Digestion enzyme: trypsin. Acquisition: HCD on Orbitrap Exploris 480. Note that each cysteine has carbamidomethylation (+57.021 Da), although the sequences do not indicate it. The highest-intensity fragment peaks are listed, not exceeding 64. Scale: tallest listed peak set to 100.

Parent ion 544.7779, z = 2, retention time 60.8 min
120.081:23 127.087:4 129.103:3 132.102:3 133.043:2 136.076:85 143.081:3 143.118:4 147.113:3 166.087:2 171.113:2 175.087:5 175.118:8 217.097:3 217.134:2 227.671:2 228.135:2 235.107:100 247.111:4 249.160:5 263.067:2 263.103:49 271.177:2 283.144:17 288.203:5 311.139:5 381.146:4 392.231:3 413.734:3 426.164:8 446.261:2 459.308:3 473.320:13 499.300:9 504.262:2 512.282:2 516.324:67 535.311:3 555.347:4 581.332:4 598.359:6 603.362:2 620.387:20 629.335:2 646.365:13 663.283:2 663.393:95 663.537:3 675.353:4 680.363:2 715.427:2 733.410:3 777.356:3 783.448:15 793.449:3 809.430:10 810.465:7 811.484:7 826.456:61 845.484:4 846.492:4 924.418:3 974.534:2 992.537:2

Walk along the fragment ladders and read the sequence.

With m/z 544.7779 and charge 2+, the precursor has a neutral mass of 1087.541 Da.

The y ladder begins at 19.018 (water plus a proton) and is read from the C-terminus:
y1 175.118: +156.100 = R
y2 288.203: +113.085 = L/I
y3 459.308: +171.105 = K(+43.01)
y4 516.324: +57.016 = G
y5 663.393: +147.069 = F
y6 826.456: +163.063 = Y
MH+ - last y ion: 262.09 = tentatively D + F, or M + M, order unknown

Starting from a proton (1.007), the b series reads from the N-terminus:
b2 263.103: +262.096 = tentatively D + F, or M + M, order unknown
b3 426.164: +163.061 = Y

The steps fix [gap 262.096]YFGK[+43.0058]LR, where a mass stands for residues that they leave open. Leu and Ile weigh the same, so both are written L.

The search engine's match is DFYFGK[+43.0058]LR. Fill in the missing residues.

DF weighs 262.095, for the gap of 262.096.
Peptide mass: 1087.545 Da (calculated).

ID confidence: 0.90
Assignments: imm F at 120.081 | imm Y at 136.076 | y(1) at 175.118 | a(2) at 235.107 | b(2) at 263.103 | y(2)-NH3 at 271.177 | internal-FY-CO at 283.144 | y(2) at 288.203 | internal-FY at 311.139 | y(6)²⁺ at 413.734 | b(3) at 426.164 | y(3) at 459.308 | y(4)-NH3 at 499.300 | y(4) at 516.324 | y(5)-NH3 at 646.365 | y(5) at 663.393 | y(6)-NH3 at 809.430 | y(6) at 826.456